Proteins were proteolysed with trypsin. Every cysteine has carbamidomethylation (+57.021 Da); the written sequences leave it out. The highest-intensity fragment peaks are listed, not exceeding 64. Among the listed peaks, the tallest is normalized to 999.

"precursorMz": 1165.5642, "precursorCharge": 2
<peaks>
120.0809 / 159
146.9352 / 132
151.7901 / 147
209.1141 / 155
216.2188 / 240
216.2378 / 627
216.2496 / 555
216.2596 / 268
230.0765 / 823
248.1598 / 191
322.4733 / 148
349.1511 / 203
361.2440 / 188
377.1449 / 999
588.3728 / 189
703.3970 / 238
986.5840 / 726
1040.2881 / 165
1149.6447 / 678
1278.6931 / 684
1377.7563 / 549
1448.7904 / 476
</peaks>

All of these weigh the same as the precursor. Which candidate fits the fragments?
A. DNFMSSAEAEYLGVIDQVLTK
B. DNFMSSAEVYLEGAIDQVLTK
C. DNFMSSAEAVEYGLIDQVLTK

Answer: C (DNFMSSAEAVEYGLIDQVLTK). Matching b and y ions: 8 for A, 7 for B and 11 for C.

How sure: 0.99
Assignments:
248.16: y2
361.24: y3
588.37: y5
703.40: y6
986.58: y9
1149.64: y10
1278.69: y11
1377.76: y12
1448.79: y13
230.08: b2
377.14: b3
349.15: a3
120.08: immonium F